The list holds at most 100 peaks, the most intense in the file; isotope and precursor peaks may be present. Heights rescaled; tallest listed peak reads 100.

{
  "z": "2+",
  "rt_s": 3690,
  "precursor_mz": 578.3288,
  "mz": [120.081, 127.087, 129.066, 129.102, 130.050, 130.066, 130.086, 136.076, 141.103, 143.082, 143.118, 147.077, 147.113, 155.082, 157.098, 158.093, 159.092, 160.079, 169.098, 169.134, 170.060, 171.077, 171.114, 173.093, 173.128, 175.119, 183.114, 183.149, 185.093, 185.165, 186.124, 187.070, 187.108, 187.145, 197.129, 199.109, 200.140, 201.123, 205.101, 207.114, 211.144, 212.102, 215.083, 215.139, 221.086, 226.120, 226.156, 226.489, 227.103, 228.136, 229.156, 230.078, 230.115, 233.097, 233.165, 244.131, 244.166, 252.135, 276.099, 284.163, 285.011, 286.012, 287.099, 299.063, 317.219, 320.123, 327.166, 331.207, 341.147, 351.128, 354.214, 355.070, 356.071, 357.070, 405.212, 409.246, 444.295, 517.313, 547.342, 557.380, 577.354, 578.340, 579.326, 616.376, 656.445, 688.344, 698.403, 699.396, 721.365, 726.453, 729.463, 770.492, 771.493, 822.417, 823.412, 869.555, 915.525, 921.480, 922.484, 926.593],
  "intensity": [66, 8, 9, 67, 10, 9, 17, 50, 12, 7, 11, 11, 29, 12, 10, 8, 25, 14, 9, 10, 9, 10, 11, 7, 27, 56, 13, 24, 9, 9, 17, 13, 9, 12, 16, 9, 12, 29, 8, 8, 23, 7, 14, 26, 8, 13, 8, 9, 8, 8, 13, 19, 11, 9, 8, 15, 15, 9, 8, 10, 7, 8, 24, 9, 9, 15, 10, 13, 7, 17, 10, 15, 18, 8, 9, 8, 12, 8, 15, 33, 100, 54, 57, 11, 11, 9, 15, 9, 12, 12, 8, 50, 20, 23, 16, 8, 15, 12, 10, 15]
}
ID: DNGVNVIIGVR (confidence 99%)
Elemental formula: C49H86N16O16
Calculated monoisotopic mass: 1154.6408 Da
Precursor error: +2.0 ppm
Matched intensity: 16%
Bonds covered: 8 of 10
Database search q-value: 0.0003
Interpreted peaks:
mz,ion
175.119,y1
331.207,y3
444.295,y4
557.380,y5
656.445,y6
770.492,y7
869.555,y8
926.593,y9
230.078,b2
287.099,b3
158.093,y1-NH3
771.493,y7 iso1

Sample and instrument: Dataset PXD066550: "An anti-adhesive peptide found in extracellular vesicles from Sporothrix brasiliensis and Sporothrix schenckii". The origin of the sample is Sporothrix sp. Extracellular vesicles were isolated from two sporotrichosis agents, Sporothrix brasiliensis and Sporothrix schenckii, grown on solid medium, and their protein cargo was characterised by label-free proteomics to find shared and species-specific components. Three biological replicates per species were run, mostly in technical duplicate. The digestion used trypsin. Spectra were acquired by HCD fragmentation; the instrument was Orbitrap Exploris 480.